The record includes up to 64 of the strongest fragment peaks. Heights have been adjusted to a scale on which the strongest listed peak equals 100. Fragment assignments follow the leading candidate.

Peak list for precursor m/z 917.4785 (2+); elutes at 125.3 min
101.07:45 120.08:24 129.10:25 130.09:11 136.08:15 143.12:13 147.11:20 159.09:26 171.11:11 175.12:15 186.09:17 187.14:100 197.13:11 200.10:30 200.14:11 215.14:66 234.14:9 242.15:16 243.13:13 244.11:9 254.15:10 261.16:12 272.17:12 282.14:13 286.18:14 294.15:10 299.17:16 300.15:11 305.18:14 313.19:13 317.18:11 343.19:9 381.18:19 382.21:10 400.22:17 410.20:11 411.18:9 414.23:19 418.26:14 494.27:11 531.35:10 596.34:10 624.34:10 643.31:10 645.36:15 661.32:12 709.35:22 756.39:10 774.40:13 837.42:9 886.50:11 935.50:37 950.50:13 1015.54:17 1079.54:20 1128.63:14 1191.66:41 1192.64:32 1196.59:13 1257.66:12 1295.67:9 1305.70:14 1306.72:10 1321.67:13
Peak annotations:
a2: 187.14
b2: 215.14
Imm-Q: 101.07
y1-18: 129.10
y6: 709.35
y1: 147.11
y9: 1079.54
y3: 381.18
b4: 400.22
y9-64: 1015.54
int(LQG): 299.17
y6-64: 645.36
y10-64: 1128.63
y8: 950.50
y11: 1321.67
int(GLE-18): 282.14
y11-64: 1257.66
y1-17: 130.09
y3-64: 317.18
y4: 494.27
b2-18: 197.13
int(GLE): 300.15
y8-64: 886.50
b6-18: 624.34
y2: 294.15
b4-18: 382.21
b3: 343.19
y7: 837.42
Possible peptides:
1. TLQGLEIELQSQLSM[+15.9949]K, about even, 60%
2. TIQGLEIELQSQLSM[+15.9949]K, about even, 40%
Precursor neutral mass: 1832.942 Da
Further peaks fit a co-eluting peptide: TLAQLNPESSLFIIASK, 2+, precursor 916.51. Ions: y2 234.14, b3 286.18, y3 305.18, b4 414.23, y4 418.26, y5 531.35, y11 1191.66, y12 1305.70

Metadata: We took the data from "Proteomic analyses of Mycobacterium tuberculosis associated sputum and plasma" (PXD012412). The study's record names Mycobacterium tuberculosis and Homo sapiens. Experimental condition: extract: FASP tryptic digest. Protein cleavage by trypsin. The instrument in this experiment was Q Exactive; ions were fragmented by HCD.